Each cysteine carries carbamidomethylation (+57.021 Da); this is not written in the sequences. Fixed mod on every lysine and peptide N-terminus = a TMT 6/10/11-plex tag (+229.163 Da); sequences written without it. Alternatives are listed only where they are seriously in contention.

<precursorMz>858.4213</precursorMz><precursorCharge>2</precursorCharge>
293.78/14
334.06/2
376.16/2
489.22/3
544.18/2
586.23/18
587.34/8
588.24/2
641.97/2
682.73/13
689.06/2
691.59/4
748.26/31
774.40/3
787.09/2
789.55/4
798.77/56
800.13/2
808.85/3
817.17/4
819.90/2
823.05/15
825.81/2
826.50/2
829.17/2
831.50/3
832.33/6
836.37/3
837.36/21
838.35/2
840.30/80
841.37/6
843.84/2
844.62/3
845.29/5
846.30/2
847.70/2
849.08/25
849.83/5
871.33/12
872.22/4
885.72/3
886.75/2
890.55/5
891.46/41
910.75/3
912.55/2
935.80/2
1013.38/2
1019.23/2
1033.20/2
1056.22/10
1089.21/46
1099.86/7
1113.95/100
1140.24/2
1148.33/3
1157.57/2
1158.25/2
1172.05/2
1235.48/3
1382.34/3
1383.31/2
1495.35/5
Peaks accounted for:
334.06,y3 +LTT
544.18,b4
1235.48,b10
789.55,a6
849.08,parent-H2O^2
Proposed peptide: ASGVCIDSESFLTT 0.75

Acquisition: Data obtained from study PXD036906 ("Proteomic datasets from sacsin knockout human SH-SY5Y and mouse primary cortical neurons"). Source species: Mus musculus. For digestion, trypsin was used. Fragmented using CID. Fragment m/z values are accurate only to about 0.5.